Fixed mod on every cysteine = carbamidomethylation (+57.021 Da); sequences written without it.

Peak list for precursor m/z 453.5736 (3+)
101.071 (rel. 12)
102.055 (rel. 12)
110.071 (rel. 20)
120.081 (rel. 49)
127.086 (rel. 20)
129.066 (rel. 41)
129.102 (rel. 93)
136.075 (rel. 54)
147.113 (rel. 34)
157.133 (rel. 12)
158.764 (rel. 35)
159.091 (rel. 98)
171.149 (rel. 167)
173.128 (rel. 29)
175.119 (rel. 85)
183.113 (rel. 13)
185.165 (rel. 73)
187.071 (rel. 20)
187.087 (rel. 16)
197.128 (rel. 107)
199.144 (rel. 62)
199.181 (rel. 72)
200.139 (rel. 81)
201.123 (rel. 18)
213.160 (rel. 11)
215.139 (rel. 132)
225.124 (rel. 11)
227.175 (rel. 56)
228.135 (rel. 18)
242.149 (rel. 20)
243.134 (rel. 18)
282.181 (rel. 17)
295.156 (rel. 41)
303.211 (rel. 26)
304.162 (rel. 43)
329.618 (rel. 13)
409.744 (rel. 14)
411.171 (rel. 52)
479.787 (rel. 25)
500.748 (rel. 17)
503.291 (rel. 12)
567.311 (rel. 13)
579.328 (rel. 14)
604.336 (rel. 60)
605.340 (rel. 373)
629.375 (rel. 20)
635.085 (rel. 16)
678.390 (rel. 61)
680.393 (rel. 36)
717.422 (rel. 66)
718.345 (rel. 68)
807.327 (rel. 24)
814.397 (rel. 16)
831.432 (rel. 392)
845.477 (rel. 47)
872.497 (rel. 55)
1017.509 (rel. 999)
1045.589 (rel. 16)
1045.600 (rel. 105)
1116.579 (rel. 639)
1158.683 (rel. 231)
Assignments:
mz,ion
175.119,y1
304.162,y2
295.156,y4++
718.345,y5
831.432,y6
1017.509,y7
1116.579,y8
243.134,b2
814.397,y6-NH3
500.748,y7-NH3++
225.124,b2-H2O
102.055,a1
215.139,a2
185.165,internal IV-CO
213.160,internal IV
159.091,Imm-W
Plausible peptides:
1. EIVWLEREER (0.99)
Theoretical neutral mass: 1357.6990 Da
Share of listed intensity explained: 53%
Bonds covered: 7 of 9
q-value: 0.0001
From protein: Ensconsin (MAP7, Q14244)
Protein's organism: Homo sapiens
Order taken from the database: E1-I2, R7-E8

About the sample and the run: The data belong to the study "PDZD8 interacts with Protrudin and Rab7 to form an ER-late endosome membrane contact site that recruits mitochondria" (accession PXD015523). Species of origin: Homo sapiens. DSP-crosslinked HCT116 lysates; antibody pull-down on protein G magnetic beads, on-column trypsin digestion, C18 StageTips; 50 cm PepMap column, 140 min gradient, Q Exactive Plus, data-dependent top-10 HCD; MaxQuant/Andromeda peak lists. Sample conditions: strain: HCT116; material: cells; treatment: DSP crosslinking; extract: immunoprecipitation, on-bead tryptic digest. Cleavage enzyme: trypsin. Data acquired on Q Exactive Plus. Fragments with a clear isotope pattern were recalculated as singly charged ions.